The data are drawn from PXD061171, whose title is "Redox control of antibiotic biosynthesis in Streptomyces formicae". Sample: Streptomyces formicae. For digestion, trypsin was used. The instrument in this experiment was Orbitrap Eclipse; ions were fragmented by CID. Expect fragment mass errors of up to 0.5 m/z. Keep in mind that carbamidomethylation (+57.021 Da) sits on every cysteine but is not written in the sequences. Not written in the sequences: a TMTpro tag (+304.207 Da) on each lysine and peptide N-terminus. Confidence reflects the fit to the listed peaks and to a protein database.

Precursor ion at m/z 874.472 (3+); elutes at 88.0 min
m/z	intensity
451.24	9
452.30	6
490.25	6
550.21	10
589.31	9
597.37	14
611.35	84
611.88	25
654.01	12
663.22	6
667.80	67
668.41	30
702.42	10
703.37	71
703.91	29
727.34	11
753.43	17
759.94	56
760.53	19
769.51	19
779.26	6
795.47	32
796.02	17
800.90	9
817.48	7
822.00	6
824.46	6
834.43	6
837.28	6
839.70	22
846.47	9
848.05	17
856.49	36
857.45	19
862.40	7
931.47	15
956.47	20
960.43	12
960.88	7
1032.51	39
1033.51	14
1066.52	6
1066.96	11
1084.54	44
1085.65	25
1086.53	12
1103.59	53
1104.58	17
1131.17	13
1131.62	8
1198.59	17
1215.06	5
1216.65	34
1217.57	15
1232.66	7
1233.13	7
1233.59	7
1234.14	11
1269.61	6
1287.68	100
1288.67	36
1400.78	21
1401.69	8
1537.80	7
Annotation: 1287.68 (y12), 611.35 (b9(2+)), 703.37 (b11(2+)), 667.80 (b10(2+)), 759.94 (b12(2+)), 1103.59 (y10), 1084.54 (b8), 1032.51 (y9), 1288.67 (y12+i), 1216.65 (y11), 795.47 (b13(2+)), 1400.78 (y13), 956.47 (b7), 769.51 (y14(2+)), 1198.59 (y11-18), 1104.58 (y10+i), 931.47 (y8), 1217.57 (y11+i), 597.37 (b2-18), 1033.51 (y9+i), 1131.17 (b19(2+)), 960.43 (b16(2+)), 1066.96 (b18(2+)), 702.42 (y6), 589.31 (y5), 1401.69 (y13+i), 817.48 (y7), 1537.80 (y14), 824.46 (y15-18(2+)), 490.25 (y4), 1269.61 (y12-18), 452.30 (b1), 1215.06 (b21-18(2+))
Rank 1: FYGGAGVQHIALATNDIVESVR
Posterior probability: 0.99
PTMs: only the fixed ones
Formula: C111[13C]7H186N30[15N]2O35
Theoretical neutral mass: 2620.3934 Da
Backbone bonds with an ion: 14 of 21
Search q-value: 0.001
Protein match: 4-hydroxyphenylpyruvate dioxygenase (KY5_3070c, A0A291Q949)
Position in protein: 265-286
Organism: Streptomyces formicae
Termini: one end was not made by the enzyme
Residues the ladder does not order: Y2-V7, S20-R22